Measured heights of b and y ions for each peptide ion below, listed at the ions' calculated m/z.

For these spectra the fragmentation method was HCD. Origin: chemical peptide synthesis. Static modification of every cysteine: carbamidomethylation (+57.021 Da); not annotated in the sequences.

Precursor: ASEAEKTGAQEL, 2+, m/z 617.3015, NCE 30
(132.102 51%) (y1)
(159.076 95%) (b2)
(261.145 31%) (y2)
(288.119 81%) (b3)
(359.156 42%) (b4)
(389.203 12%) (y3)
(423.204 5%) (b9++)
(488.199 31%) (b5)
(551.754 29%) (b11++)
(616.294 20%) (b6)
(618.309 20%) (y6)
(717.341 15%) (b7)
(746.404 58%) (y7)
(774.363 14%) (b8)
(845.400 44%) (b9)
(875.447 66%) (y8)
(946.484 100%) (y9)
(973.458 66%) (b10)
(1075.527 29%) (y10)
(1102.501 27%) (b11)

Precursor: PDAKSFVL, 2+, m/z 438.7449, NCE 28
(132.102 100%) (y1)
(213.087 47%) (b2)
(231.170 28%) (y2)
(284.124 24%) (b3)
(323.663 19%) (b6++)
(373.198 52%) (b7++)
(412.219 30%) (b4)
(499.251 10%) (b5)
(593.366 15%) (y5)
(646.320 45%) (b6)
(664.403 30%) (y6)
(745.388 68%) (b7)
(779.430 63%) (y7)

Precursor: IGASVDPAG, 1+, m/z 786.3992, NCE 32
(147.076 3%) (y2)
(171.113 21%) (b2)
(242.150 23%) (b3)
(244.129 100%) (y3)
(329.182 20%) (b4)
(359.156 56%) (y4)
(428.250 8%) (b5)
(458.225 2%) (y5)
(543.277 51%) (b6)
(545.257 2%) (y6)
(616.294 2%) (y7)
(640.330 2%) (b7)
(673.315 2%) (y8)
(711.367 6%) (b8)

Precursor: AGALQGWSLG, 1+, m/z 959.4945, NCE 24
(200.103 5%) (b3)
(313.187 15%) (b4)
(441.246 48%) (b5)
(462.235 8%) (y4)
(498.267 18%) (b6)
(519.256 10%) (y5)
(647.315 36%) (y6)
(684.346 100%) (b7)
(760.399 15%) (y7)
(771.378 53%) (b8)
(884.462 81%) (b9)

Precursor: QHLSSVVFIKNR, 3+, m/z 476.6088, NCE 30
(175.119 10%) (y1)
(209.132 1%) (y3++)
(265.674 10%) (y4++)
(266.125 6%) (b2)
(289.162 13%) (y2)
(339.208 28%) (y5++)
(379.209 5%) (b3)
(388.742 14%) (y6++)
(417.257 57%) (y3)
(438.277 3%) (y7++)
(481.793 8%) (y8++)
(525.309 32%) (y9++)
(530.341 58%) (y4)
(553.273 4%) (b5)
(581.851 20%) (y10++)
(650.380 1%) (y11++)
(652.341 9%) (b6)
(677.409 100%) (y5)
(751.410 4%) (b7)
(776.478 28%) (y6)
(875.546 3%) (y7)
(962.578 5%) (y8)
(1049.610 2%) (y9)

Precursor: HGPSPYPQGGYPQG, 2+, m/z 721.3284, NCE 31
(195.088 1%) (b2)
(204.098 10%) (y2)
(301.151 100%) (y3)
(379.172 4%) (b4)
(432.704 1%) (b8++)
(461.214 3%) (b9++)
(464.214 2%) (y4)
(476.225 2%) (b5)
(489.725 6%) (b10++)
(619.783 2%) (b12++)
(639.289 25%) (b6)
(803.368 6%) (y8)
(864.400 7%) (b8)
(921.421 3%) (b9)
(978.443 17%) (b10)
(1141.506 80%) (b11)

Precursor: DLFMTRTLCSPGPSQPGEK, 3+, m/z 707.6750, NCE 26
(147.113 4%) (y1)
(229.118 46%) (b2)
(371.690 17%) (y7++)
(376.187 28%) (b3)
(430.230 33%) (y4)
(448.727 98%) (y9++)
(492.243 22%) (y10++)
(569.773 4%) (b9++)
(572.259 2%) (y11++)
(690.326 11%) (b12++)
(742.373 26%) (y7)
(757.375 11%) (y14++)
(764.376 4%) (b6)
(799.394 37%) (y8)
(807.899 54%) (y15++)
(865.424 11%) (b7)
(873.419 78%) (y16++)
(896.447 72%) (y9)
(946.953 100%) (y17++)
(978.508 15%) (b8)
(983.479 20%) (y10)
(1138.538 13%) (b9)
(1143.510 9%) (y11)
(1225.570 37%) (b10)
(1379.645 4%) (b12)